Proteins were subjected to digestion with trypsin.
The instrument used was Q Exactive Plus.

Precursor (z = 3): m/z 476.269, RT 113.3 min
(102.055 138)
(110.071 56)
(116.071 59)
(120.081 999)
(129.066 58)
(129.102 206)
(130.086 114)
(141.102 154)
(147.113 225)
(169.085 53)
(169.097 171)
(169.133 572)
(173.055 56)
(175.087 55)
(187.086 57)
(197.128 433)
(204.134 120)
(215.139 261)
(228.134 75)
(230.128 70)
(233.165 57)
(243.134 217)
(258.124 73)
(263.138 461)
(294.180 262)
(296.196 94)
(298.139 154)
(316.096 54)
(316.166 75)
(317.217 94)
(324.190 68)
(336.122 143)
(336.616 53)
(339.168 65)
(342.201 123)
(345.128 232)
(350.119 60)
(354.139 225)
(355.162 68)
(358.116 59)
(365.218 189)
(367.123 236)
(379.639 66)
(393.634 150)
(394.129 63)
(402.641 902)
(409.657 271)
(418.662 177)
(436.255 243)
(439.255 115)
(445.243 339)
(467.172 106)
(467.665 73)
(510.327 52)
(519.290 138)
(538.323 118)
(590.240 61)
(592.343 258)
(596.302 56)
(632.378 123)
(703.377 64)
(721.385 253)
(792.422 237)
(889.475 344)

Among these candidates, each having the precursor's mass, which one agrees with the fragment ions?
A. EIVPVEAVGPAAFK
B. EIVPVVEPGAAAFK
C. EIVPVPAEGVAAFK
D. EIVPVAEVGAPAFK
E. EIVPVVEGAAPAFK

It's C: EIVPVPAEGVAAFK.

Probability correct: 0.99
Matched peaks: 102.055 [a1], 120.081 [imm F], 129.102 [y1-H2O], 130.086 [y1-NH3], 141.102 [int(PA-CO)], 147.113 [y1], 169.097 [int(PA)], 169.133 [int(VP-CO)], 197.128 [int(VP)], 215.139 [a2], 228.134 [int(GVA)], 243.134 [b2], 294.180 [y2], 296.196 [int(VPV)], 298.139 [int(PAE)], 324.190 [b3-H2O], 342.201 [b3], 355.162 [int(PAEG)], 365.218 [y3], 436.255 [y4], 439.255 [b4], 445.243 [y9++], 510.327 [a5], 538.323 [b5], 592.343 [y6], 703.377 [y7-H2O], 721.385 [y7], 792.422 [y8], 889.475 [y9]